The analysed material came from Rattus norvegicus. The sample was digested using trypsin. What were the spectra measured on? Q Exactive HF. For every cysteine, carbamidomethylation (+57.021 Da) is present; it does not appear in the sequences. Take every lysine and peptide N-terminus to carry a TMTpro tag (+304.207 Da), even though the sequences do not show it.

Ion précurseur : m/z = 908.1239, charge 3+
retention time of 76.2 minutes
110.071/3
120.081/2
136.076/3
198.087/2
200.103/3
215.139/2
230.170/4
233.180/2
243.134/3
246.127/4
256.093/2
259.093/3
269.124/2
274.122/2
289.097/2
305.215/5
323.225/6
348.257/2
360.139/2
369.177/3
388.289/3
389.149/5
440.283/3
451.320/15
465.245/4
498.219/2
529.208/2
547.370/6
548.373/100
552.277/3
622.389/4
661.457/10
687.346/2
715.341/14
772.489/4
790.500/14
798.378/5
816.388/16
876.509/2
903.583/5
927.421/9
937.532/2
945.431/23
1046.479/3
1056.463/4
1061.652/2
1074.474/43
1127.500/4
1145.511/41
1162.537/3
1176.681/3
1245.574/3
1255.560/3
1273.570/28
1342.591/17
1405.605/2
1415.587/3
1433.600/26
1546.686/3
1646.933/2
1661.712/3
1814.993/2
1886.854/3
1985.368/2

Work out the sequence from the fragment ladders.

Taking the precursor at m/z 908.1239 with its charge of 3+, we get a neutral mass of 2721.350 Da.

y-ion series, C-terminus onward, starting at 19.018 (water plus a proton):
y1 451.320: +432.302 = K(+304.21)
y2 548.373: +97.053 = P
y3 661.457: +113.084 = L/I
y4 790.500: +129.043 = E
y5 903.583: +113.083 = L/I
y7 1061.652: +158.069 = a gap (could be A + S, or G + T, in either order)
y8 1176.681: +115.029 = D
From the final y ion to the whole peptide (MH+): 1545.68 = a gap of unknown composition

From the N-terminus, the b series, with one proton (1.007) as its origin:
b1 465.245: +464.238 = C(+57.02) with the terminal +304.21
b2 552.277: +87.032 = S
b3 715.341: +163.064 = Y
b4 816.388: +101.047 = T
b5 945.431: +129.043 = E
b6 1074.474: +129.043 = E
b7 1145.511: +71.037 = A
b8 1273.570: +128.059 = Q
b9 1433.600: +160.030 = C(+57.02)
b10 1546.686: +113.086 = L/I
b11 1661.712: +115.026 = D

Reading, N- to C-terminus: CSYTEEAQCLD{158.069}LELPK (unresolved stretches are given as masses). Mass does not tell L from I, so L stands for either.

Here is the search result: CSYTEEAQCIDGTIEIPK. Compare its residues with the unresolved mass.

The gap of 158.069 is GT, calculated 158.069.
The peptide's calculated mass is 2721.349 Da.

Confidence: confident
Annotated peaks: 548.37 y2 | 1074.47 b6 | 1145.51 b7 | 1273.57 b8 | 1433.60 b9 | 945.43 b5 | 816.39 b4 | 451.32 y1 | 790.50 y4 | 715.34 b3 | 661.46 y3 | 927.42 b5-18 | 798.38 b4-18 | 903.58 y5 | 305.22 intact tag | 389.15 int. CID | 246.13 int. CI-28 | 772.49 y4-18 | 1127.50 b7-18 | 465.25 b1 | 1056.46 b6-18 | 552.28 b2 | 1255.56 b8-18 | 1661.71 b11 | 243.13 int. IE | 200.10 int. AQ | 1176.68 y8 | 1546.69 b10 | 136.08 immonium Y | 259.09 int. EE | 1046.48 a6 | 1245.57 a8 | 1415.59 b9-18 | 1405.61 a9 | 274.12 int. CI | 1061.65 y7 | 215.14 int. TI | 360.14 int. TEE | 687.35 a3 | 289.10 int. QC